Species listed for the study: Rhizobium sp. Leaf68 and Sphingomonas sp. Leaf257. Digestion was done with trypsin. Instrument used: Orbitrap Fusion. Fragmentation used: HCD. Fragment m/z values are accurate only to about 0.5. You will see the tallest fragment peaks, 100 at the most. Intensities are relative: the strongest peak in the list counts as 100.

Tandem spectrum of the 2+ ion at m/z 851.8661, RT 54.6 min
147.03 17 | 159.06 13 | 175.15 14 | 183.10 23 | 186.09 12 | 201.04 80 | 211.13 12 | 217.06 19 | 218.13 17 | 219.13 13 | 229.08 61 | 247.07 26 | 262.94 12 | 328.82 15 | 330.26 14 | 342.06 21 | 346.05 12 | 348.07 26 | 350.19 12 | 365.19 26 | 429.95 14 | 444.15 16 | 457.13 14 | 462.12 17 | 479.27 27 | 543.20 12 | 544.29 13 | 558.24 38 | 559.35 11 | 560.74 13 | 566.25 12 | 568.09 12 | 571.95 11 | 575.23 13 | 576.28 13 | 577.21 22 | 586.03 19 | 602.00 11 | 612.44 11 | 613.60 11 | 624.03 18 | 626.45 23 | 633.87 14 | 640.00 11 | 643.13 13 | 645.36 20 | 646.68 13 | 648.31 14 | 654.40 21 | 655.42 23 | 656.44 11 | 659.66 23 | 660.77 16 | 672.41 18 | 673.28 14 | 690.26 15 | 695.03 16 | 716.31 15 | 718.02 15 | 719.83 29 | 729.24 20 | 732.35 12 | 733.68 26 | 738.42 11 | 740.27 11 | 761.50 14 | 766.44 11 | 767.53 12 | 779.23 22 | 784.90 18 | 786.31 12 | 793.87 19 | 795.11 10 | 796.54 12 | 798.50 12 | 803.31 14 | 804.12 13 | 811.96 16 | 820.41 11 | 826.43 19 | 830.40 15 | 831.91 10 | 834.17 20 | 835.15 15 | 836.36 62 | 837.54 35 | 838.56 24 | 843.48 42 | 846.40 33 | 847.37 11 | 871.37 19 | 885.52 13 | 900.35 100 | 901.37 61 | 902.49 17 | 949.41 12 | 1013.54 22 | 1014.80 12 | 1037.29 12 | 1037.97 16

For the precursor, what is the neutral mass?
1701.718 Da. Working: subtract the proton mass 1.00728 from the m/z, then multiply by 2.

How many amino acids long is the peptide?
Its length is 15 residues.

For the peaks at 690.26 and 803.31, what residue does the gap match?
Spacing 113.05 -> leucine or isoleucine (L/I), residue mass 113.08.

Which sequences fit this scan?
EVMDTNLGGC(cam)FNM(ox)AK - high

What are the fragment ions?
y1	147.03
y3	365.19
y4	479.27
y5	626.45
y6	786.31
y7	843.48
y8	900.35
y9	1013.54
b2	229.08
b6	690.26
b7	803.31
b2-H2O	211.13
b4-H2O	457.13
b5-H2O	558.24
a2	201.04
b6-H2O or y12^2+	672.41
b5-H2O M+1	559.35
y8 M+1	901.37

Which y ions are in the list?
y1, y3, y4, y5, y6, y7, y8 and y9.